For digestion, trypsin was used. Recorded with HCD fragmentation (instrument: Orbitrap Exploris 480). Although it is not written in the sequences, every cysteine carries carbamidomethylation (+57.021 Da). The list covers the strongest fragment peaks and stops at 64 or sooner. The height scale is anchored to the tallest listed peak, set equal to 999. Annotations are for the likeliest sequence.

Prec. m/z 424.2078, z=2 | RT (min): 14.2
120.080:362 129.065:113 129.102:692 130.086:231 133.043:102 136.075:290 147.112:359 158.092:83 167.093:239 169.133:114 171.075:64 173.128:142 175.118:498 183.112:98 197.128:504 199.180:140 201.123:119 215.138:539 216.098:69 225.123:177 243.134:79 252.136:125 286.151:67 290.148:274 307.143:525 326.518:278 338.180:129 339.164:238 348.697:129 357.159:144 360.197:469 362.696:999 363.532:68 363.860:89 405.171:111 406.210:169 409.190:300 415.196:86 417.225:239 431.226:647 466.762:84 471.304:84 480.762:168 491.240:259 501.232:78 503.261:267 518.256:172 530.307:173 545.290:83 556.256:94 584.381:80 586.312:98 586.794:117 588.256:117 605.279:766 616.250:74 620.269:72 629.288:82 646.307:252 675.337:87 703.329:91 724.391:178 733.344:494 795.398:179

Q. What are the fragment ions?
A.
175.118 → y1
360.197 → y3
491.240 → y4
605.279 → y5
243.134 → b2
158.092 → y1-NH3
286.151 → y2-NH3
588.256 → y5-NH3
225.123 → b2-H2O
339.164 → b3-H2O
215.138 → a2
415.196 → prec-H2O^2+

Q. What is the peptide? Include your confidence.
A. {"EINMGQR": "fairly high, 90%"}

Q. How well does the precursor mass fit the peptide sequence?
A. m/z calculated: 424.2082. Resulting error: -0.9 ppm.

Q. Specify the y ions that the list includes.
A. y1, y3, y4 and y5.

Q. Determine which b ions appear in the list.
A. b2.

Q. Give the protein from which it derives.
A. Medium-chain specific acyl-CoA dehydrogenase, mitochondrial (acdh-7, Q22781), residues 224 to 230.